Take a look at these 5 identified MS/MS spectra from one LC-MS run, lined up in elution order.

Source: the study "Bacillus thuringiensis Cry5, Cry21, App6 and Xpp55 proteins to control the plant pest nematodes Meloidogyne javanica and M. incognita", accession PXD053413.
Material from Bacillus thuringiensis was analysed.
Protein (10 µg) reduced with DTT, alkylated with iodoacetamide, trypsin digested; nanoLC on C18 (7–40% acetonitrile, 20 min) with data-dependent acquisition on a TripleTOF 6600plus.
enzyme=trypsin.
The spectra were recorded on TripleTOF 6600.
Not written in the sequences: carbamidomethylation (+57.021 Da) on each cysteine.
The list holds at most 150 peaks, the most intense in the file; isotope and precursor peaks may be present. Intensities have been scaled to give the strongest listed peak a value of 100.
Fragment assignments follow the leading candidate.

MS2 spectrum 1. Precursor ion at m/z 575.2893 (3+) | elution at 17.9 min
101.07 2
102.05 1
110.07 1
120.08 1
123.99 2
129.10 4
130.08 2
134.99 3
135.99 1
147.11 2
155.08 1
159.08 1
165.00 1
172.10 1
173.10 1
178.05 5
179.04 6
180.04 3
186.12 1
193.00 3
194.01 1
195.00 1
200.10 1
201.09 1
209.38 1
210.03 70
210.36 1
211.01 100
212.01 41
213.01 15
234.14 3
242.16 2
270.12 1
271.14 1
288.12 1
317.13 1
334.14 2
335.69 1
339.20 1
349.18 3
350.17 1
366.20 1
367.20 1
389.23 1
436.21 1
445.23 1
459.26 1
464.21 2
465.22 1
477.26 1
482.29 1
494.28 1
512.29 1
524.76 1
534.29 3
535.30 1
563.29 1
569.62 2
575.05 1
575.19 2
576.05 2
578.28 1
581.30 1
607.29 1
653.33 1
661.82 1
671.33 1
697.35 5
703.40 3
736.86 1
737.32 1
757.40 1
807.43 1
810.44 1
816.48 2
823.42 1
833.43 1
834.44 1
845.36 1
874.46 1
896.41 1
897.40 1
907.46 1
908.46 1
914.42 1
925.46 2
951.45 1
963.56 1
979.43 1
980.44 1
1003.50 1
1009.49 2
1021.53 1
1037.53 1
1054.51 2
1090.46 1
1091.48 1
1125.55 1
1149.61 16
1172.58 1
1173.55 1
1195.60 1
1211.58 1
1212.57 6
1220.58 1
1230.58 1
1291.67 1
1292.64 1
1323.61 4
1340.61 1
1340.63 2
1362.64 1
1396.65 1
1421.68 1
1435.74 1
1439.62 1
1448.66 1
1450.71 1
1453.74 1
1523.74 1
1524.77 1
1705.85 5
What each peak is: 147.11 y1+ | 234.14 y2+ | 349.18 y3+ | 477.26 y4+ | 534.29 y5+ | 697.35 y6+ | 810.44 y7+ | 925.46 y8+ | 1054.51 y9+ | 1125.55 y10+ | 1212.57 y11+ | 1340.63 y12+ | 1453.74 y13+ | 1524.77 y14+ | 200.10 b2+ | 271.14 b3+ | 512.29 b5+ | 914.42 b9+ | 129.10 y1-H2O+ | 459.26 y4-H2O+ | 907.46 y8-H2O+ | 1323.61 y12-NH3+ | 661.82 y12-H2O++ | 367.20 b4-NH3+ | 581.30 b6-H2O+ | 653.33 b7-NH3+ | 896.41 b9-H2O+ | 1009.49 b10-H2O+ | 1173.55 b11-NH3+ | 1230.58 b12-NH3+ | 736.86 b14-H2O++ | 101.07 a1+ | 172.10 a2+ | 569.62 precursor-NH3+++ | 897.40 b9-H2O+ isotope | 908.46 y8-H2O+ isotope
Peptide: QAALQSAEDLYGKDSK
Assignment confidence: 0.90

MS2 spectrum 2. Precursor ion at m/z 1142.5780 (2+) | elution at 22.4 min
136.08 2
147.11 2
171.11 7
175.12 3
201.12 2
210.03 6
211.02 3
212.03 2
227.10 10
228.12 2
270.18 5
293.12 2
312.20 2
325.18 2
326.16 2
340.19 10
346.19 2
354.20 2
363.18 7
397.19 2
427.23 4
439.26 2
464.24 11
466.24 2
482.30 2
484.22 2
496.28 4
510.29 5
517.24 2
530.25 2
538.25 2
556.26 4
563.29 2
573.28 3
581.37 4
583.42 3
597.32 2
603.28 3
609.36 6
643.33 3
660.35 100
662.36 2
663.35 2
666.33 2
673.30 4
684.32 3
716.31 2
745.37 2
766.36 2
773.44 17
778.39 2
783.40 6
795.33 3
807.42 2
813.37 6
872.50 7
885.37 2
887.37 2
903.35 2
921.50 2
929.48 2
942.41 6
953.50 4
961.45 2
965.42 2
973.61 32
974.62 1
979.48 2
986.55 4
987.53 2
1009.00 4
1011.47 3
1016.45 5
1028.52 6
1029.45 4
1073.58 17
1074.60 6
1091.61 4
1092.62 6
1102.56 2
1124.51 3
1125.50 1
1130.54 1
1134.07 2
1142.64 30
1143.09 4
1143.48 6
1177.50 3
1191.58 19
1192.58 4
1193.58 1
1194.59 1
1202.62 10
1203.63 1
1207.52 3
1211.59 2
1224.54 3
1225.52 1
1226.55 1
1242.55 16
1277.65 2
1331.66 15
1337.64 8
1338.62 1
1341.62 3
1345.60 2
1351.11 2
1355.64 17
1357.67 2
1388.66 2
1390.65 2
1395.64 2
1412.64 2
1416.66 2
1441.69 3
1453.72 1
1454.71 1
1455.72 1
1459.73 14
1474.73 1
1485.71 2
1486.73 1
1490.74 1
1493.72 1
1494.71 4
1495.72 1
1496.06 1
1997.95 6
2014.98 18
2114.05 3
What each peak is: 175.12 y1+ | 363.18 y3+ | 464.24 y4+ | 563.29 y5+ | 660.35 y6+ | 773.44 y7+ | 872.50 y8+ | 986.55 y9+ | 1073.58 y10+ | 1202.62 y11+ | 1331.66 y12+ | 666.33 y12++ | 1459.73 y13+ | 2014.98 y18+ | 2114.05 y19+ | 171.11 b2+ | 270.18 b3+ | 496.28 b5+ | 609.36 b6+ | 953.50 b9+ | 1211.59 b11+ | 1412.64 b13+ | 643.33 y6-NH3+ | 1441.69 y13-H2O+ | 1997.95 y18-NH3+ | 807.42 b8-H2O+ | 1395.64 b13-NH3+ | 1493.72 b14-H2O+ | 1494.71 b14-NH3+ | 581.37 a6+ | 1134.07 precursor-NH3++ | 201.12 internal IS | 227.10 internal PE | 340.19 internal PEI | 439.26 internal IVPE | 556.26 internal PEISE | 684.32 internal PEISEQ | 1495.72 b14-NH3+ isotope
Peptide: GIVPEISEQEESNVIPVTGMR
Assignment confidence: 0.99

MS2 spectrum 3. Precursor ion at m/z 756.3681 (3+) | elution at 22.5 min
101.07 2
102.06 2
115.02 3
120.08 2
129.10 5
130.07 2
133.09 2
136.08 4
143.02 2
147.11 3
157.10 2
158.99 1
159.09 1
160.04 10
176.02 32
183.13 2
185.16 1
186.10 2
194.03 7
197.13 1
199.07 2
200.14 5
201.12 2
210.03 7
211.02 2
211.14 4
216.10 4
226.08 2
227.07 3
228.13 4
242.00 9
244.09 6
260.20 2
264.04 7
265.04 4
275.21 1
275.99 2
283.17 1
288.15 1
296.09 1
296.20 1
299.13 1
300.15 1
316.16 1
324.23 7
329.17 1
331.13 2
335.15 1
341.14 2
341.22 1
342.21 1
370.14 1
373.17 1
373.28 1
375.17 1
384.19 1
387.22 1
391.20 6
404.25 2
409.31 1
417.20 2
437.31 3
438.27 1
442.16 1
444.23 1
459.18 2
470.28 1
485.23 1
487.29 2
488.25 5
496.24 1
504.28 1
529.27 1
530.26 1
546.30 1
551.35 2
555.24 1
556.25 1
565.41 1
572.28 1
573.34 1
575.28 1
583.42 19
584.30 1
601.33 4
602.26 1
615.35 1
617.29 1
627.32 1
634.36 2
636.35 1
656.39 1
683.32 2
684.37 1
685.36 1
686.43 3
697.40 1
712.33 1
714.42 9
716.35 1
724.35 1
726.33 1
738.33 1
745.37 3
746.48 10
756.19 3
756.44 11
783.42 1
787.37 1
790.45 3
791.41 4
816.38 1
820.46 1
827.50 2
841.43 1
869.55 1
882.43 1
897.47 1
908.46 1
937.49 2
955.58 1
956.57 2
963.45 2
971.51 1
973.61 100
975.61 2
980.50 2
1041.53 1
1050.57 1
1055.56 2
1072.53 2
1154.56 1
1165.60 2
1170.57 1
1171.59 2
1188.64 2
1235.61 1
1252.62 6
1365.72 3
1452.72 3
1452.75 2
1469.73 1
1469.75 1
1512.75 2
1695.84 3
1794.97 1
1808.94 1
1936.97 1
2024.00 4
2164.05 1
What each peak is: 147.11 y1+ | 275.21 y2+ | 404.25 y3+ | 634.36 y5+ | 790.45 y7+ | 937.49 y8+ | 1050.57 y9+ | 1165.60 y10+ | 1252.62 y11+ | 1365.72 y12+ | 1452.75 y13+ | 791.41 y14++ | 1695.84 y15+ | 1808.94 y16+ | 1936.97 y18+ | 2024.00 y19+ | 244.09 b2+ | 331.13 b3+ | 459.18 b5+ | 129.10 y1-H2O+ | 387.22 y3-NH3+ | 1188.64 y11-CH4SO+ | 1235.61 y11-NH3+ | 226.08 b2-H2O+ | 227.07 b2-NH3+ | 370.14 b4-H2O+ | 442.16 b5-NH3+ | 555.24 b6-NH3+ | 216.10 a2+ | 102.06 imm(E)
Peptide: NESGALNESLSDIM(ox)GVMVEKK
Assignment confidence: 0.90

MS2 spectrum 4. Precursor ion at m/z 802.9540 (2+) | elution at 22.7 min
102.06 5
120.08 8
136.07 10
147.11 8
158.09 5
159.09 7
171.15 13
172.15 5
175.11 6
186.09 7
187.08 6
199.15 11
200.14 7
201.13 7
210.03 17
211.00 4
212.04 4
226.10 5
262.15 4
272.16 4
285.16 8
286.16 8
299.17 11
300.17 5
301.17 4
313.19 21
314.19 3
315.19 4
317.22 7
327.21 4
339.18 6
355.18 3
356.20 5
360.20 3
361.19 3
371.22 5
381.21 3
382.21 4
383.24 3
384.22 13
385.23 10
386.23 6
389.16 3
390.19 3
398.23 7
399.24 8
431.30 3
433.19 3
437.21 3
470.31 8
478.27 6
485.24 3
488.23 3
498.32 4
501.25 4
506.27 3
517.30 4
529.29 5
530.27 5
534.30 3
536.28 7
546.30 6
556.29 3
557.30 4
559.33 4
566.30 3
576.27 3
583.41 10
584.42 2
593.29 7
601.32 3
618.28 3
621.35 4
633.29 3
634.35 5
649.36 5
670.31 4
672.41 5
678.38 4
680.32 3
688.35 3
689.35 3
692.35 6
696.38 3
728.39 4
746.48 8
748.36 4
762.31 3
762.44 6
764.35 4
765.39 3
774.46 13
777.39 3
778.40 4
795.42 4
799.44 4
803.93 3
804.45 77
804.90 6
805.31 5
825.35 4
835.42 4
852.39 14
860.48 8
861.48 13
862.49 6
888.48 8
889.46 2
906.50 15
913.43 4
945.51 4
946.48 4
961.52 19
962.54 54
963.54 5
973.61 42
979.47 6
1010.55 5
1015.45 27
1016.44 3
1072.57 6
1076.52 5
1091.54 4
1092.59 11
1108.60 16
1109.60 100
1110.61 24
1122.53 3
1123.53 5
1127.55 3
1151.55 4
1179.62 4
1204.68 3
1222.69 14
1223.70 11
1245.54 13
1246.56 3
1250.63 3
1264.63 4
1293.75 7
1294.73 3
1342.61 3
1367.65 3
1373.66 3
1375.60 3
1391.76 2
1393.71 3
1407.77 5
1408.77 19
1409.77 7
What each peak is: 147.11 y1+ | 317.22 y3+ | 672.41 y6+ | 860.48 y8+ | 961.52 y9+ | 1108.60 y10+ | 199.15 b2+ | 313.19 b3+ | 384.22 b4+ | 728.39 b7-NH3+ | 171.15 a2+ | 120.08 imm(F) | 314.19 b3+ isotope
Peptide: VVNALFTSTNQLGLK
Assignment confidence: 0.90

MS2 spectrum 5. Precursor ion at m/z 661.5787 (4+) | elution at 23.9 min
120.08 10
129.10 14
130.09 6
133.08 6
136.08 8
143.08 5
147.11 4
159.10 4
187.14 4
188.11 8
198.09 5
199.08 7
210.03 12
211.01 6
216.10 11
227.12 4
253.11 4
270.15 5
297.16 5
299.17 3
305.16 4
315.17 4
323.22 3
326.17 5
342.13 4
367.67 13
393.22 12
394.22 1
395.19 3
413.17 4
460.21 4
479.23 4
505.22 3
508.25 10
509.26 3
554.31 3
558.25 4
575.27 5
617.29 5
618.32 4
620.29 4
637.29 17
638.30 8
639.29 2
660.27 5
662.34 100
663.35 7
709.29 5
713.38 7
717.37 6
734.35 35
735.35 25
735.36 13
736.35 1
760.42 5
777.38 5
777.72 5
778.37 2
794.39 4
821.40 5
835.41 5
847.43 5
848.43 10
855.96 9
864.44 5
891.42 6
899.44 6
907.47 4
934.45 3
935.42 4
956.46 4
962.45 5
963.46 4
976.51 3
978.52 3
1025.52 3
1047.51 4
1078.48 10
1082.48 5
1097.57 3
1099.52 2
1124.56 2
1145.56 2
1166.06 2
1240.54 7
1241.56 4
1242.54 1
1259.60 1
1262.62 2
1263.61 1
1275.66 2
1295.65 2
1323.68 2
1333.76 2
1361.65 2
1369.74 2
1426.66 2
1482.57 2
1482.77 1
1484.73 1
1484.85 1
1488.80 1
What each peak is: 393.22 y3+ | 508.25 y4+ | 637.29 y5+ | 734.35 y6+ | 367.67 y6++ | 847.43 y7+ | 962.45 y8+ | 1240.54 y10+ | 216.10 b2+ | 315.17 b3+ | 976.51 b9+ | 1275.66 b12+ | 305.16 y2-NH3+ | 198.09 b2-H2O+ | 297.16 b3-H2O+ | 188.11 a2+ | 326.17 internal DLP | 342.13 internal PED | 413.17 internal PEDA | 120.08 imm(F) | 136.08 imm(Y) | 509.26 y4+ isotope | 638.30 y5+ isotope | 735.35 y6+ isotope | 735.36 y6+ isotope | 736.35 y6+ 2nd isotope | 963.46 y8+ isotope | 1241.56 y10+ isotope
Peptide: NTVSGFKEILEGKYDDLPEDAFR
Assignment confidence: 0.99